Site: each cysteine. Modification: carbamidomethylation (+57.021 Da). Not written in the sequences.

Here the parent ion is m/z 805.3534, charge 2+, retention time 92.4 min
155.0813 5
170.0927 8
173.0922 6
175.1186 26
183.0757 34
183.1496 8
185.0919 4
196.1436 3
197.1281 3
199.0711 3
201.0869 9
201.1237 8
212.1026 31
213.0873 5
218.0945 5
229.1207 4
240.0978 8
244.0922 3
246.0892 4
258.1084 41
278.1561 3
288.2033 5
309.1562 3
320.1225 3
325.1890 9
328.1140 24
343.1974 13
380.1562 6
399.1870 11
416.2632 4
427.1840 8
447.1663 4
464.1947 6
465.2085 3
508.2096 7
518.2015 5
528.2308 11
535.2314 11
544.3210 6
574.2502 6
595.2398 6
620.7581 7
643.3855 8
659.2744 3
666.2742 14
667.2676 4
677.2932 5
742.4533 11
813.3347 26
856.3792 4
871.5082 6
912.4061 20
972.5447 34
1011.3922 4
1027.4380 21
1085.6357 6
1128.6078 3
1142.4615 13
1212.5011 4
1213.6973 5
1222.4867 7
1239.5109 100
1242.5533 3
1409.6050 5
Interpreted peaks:
y10: 1239.5109
b3: 258.1084
b2-H2O: 183.0757
y1: 175.1186
y6: 813.3347
internal-PDD: 328.1140
y8: 1027.4380
y7: 912.4061
y5: 666.2742
y9: 1142.4615
y4: 535.2314
b2: 201.0869
internal-PDDV: 427.1840
b3-H2O: 240.0978
y10-NH3: 1222.4867
internal-PDDVF: 574.2502
a2: 173.0922
y3: 464.1947
y4-NH3: 518.2015
y12: 1409.6050
internal-PD: 213.0873
y3-NH3: 447.1663
internal-PD-CO: 185.0919
Matches:
1. EAGLPDDVFMACER, secure
Molecular formula: C67H104N18O24S2 | Theoretical neutral mass: 1608.6912 Da | Precursor error: +0.6 ppm | Cleavages seen: 11 of 13 | Protein match: 2-dehydro-3-deoxyphosphooctonate aldolase (kdsA, Q1LPI7) | Residues: 156-169 | Observed mass: 1608.692 Da | Order not fixed by the main ion series: E1-A2, C12-E13

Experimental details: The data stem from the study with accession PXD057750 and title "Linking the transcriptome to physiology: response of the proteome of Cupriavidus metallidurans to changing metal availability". Sample: Cupriavidus metallidurans CH34. Sample conditions: medium: Tris-buffered mineral salt medium with sodium gluconate. Enzyme: trypsin. Instrument and fragmentation method: Orbitrap Exploris 480, HCD.